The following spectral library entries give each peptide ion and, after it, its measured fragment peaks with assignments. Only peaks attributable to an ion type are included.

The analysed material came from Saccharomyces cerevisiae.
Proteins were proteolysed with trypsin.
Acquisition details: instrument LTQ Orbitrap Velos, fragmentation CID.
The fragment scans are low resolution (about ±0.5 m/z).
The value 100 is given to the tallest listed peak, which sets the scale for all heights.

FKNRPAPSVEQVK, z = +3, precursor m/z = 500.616
393.8:11 = y(7)++ / 451.8:10 = y(12)+++ / 613.0:100 = y(11)++ / 628.0:11 = b(11)++ / 677.1:20 = y(12)++ / 689.4:6 = y(6)+ / 714.4:7 = b(6)+ / 786.5:7 = y(7)+
Confidence: 0.99

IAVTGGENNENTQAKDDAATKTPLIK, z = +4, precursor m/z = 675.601
753.5:11 = y(21)+++ / 772.6:58 = y(22)+++ / 800.5:12 = y(7)+ / 806.3:100 = y(23)+++ / 833.4:9 = y(24)-H2O+++ or y(24)-NH3+++ / 839.3:49 = y(24)+++ or b(9)-NH3+ / 863.0:11 = y(25)+++
Confidence: 0.99

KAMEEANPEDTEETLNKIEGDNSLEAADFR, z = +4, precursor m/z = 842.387
322.2:34 = y(2)+ / 437.2:18 = y(3)+ / 508.4:29 = y(4)+ / 579.2:52 = y(5)+ / 580.2:22 = y(5)+ iso1 / 660.3:15 = b(6)+ / 708.4:75 = y(6)+ / 709.3:44 = y(6)+ iso1 / 774.5:25 = b(7)+ / 871.6:59 = b(8)+ /
887.3:42 = b(24)+++ / 930.3:77 = b(25)+++ / 953.9:61 = b(26)+++ / 966.1:17 = b(17)++ / 977.7:100 = b(27)+++ / 1011.6:16 = y(18)++ / 1016.0:36 = b(28)+++ / 1022.4:34 = y(9)+ / 1065.1:16 = b(29)+++ / 1087.2:76 = b(19)++ /
1115.7:21 = b(20)++ or b(10)+ / 1172.9:21 = b(21)++ / 1273.9:30 = b(23)++
Confidence: 0.99